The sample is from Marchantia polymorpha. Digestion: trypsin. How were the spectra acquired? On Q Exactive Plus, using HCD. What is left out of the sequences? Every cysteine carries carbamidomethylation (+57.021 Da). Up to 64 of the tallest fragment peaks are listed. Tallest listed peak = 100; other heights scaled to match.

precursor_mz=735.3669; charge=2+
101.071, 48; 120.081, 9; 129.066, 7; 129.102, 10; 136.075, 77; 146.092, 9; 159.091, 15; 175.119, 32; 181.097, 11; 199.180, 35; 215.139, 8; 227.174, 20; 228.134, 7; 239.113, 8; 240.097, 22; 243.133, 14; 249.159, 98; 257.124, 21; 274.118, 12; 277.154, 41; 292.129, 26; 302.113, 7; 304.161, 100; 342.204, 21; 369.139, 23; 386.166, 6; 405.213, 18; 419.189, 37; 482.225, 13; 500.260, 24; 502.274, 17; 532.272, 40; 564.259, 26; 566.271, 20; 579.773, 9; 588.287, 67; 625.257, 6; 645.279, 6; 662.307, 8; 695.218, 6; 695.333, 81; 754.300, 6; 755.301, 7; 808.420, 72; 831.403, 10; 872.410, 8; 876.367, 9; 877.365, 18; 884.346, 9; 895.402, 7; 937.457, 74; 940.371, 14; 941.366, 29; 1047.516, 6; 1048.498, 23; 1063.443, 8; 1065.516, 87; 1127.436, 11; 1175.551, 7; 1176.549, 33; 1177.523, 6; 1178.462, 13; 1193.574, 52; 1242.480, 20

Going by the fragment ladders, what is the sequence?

Taking the precursor at m/z 735.3669 with its charge of 2+, we get a neutral mass of 1468.719 Da.

y ladder from the C-terminus, baseline water + proton = 19.018:
y1 175.119: +156.101 = R
y2 304.161: +129.042 = E
y3 419.189: +115.028 = D
y4 532.272: +113.083 = L/I
y5 695.333: +163.061 = Y
y6 808.420: +113.087 = L/I
y7 937.457: +129.037 = E
y8 1065.516: +128.059 = Q
y9 1193.574: +128.058 = Q
Going from the last y ion to the whole peptide (MH+): 276.15 = perhaps L/I + Y (order unknown)

b series, N-terminal residue first, counted from a proton (1.007):
b2 277.154: +276.147 = perhaps L/I + Y (order unknown)
b3 405.213: +128.059 = Q
b5 662.307: +257.094 = perhaps C(+57.02) + P, or E + Q (order unknown)

So far the sequence reads [276.147]QQELYLDER, with masses in place of the unread parts. L = Leu or Ile.

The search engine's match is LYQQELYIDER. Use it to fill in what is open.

276.147 = LY (calculated 276.147)
The whole peptide comes to 1468.720 Da, against 1468.719 measured.

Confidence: confident
What each peak is: y1 = 175.12 | y2 = 304.16 | y3 = 419.19 | y4 = 532.27 | y5 = 695.33 | y6 = 808.42 | y7 = 937.46 | y8 = 1065.52 | y9 = 1193.57 | b2 = 277.15 | b3 = 405.21 | b5 = 662.31 | y8-H2O = 1047.52 | y8-NH3 = 1048.50 | y9-NH3 = 1176.55 | y9-H2O 2+ = 588.29 | b5-NH3 = 645.28 | a2 = 249.16 | internal-EL-CO = 215.14 | internal-EL = 243.13 | internal-QQ = 257.12 | internal-YQ = 292.13 | internal-QQE = 386.17 | Imm-Q = 101.07 | Imm-Y = 136.08